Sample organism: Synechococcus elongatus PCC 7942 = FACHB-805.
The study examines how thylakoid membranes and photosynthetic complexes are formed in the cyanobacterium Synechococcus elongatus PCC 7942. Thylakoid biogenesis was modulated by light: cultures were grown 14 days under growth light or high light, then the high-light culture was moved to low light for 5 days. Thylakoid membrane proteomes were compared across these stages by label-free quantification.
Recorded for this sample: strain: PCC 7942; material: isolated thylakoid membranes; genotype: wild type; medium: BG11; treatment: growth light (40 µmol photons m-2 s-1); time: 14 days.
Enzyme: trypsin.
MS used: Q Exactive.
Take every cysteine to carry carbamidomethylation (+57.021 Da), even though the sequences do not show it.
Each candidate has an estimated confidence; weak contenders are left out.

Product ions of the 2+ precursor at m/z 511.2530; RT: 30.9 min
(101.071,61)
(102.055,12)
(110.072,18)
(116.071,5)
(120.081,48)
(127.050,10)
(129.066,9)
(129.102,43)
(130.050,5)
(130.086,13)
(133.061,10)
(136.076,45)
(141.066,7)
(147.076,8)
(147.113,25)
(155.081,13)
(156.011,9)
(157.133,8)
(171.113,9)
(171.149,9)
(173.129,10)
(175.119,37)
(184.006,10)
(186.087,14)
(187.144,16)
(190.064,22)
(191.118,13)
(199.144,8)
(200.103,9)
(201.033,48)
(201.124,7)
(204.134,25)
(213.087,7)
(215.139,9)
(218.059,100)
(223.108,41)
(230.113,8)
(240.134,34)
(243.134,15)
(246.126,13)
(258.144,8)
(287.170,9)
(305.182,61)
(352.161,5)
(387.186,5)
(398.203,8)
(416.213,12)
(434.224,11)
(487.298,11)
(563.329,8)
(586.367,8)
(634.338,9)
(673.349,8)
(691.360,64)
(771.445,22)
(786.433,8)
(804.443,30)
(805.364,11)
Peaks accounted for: 147.113 is y1; 204.134 is y2; 305.182 is y3; 434.224 is y4; 634.338 is y6; 691.360 is y7; 804.443 is y8; 218.059 is b2; 129.102 is y1-H2O; 130.086 is y1-NH3; 287.170 is y3-H2O; 416.213 is y4-H2O; 673.349 is y7-H2O; 786.433 is y8-H2O; 190.064 is a2; 240.134 is int. LGS-H2O; 258.144 is int. LGS; 387.186 is int. GSLE; 102.055 is immonium E
Possible peptides:
#1 GCLGSLETGK - 0.99
Molecular formula: C41H72N12O16S; Monoisotopic mass: 1020.4910 Da; Precursor error: +0.4 ppm; Matched intensity: 45%; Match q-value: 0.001; Protein: Fructose-1,6-bisphosphate aldolase (cbbA, Q8VW88); Protein positions: 144-153; Residues the ladder does not order: G1-C2, S5-L6